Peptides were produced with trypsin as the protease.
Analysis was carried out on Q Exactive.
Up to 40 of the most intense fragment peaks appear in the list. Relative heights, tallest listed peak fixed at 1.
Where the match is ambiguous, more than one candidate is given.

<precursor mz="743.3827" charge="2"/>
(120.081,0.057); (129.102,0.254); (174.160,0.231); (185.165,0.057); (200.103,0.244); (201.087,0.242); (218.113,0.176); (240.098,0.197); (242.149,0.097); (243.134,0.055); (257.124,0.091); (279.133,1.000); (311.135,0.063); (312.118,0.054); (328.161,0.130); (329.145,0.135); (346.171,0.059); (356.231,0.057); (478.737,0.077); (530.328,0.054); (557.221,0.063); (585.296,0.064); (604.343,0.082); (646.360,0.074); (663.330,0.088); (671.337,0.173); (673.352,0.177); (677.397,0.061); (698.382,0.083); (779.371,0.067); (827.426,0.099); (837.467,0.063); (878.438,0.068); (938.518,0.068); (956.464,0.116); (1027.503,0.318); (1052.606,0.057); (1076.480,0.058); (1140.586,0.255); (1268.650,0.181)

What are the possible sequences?
- NKLNDLEEALQQA: 99%

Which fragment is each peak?
200.103  y2-H2O
201.087  y2-NH3
218.113  y2
328.161  y3-H2O
329.145  y3-NH3
346.171  y3
356.231  b3
478.737  b8²⁺
585.296  b5
698.382  b6
827.426  b7
956.464  b8
1027.503  b9
1140.586  b10
1268.650  b11

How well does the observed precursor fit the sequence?
Theory gives m/z 743.3808; the error is then +2.5 ppm.